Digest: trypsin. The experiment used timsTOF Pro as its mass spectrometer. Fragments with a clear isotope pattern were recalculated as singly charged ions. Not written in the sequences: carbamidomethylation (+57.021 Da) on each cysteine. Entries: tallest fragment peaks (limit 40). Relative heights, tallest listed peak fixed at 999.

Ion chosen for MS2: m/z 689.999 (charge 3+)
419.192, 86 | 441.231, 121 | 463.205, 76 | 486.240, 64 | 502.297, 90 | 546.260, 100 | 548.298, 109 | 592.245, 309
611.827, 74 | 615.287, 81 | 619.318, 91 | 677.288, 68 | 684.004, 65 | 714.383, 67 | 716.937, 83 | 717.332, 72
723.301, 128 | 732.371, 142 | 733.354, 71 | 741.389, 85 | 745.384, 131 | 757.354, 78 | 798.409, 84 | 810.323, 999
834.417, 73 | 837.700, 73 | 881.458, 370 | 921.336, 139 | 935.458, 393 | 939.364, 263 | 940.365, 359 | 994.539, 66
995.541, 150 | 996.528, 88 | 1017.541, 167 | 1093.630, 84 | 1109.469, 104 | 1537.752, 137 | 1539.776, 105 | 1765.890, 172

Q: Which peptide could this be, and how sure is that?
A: LLQFQDLTGIESMEQCR
How sure: 0.99

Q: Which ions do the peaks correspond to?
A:
463.205	y3
592.245	y4
723.301	y5
810.323	y6
939.364	y7
1109.469	y9
502.297	b4
745.384	b6
684.004	prec-H2O 3+

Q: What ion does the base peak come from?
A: The signal at m/z 810.323 is annotated y6: the last 6 residues (SMEQCR), charge 1+.

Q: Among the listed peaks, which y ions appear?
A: y3, y4, y5, y6, y7 and y9.

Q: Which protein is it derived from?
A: FAS-associated factor 2 (Faf2, Q3TDN2), residues 17 to 33.

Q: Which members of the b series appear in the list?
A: b4 and b6.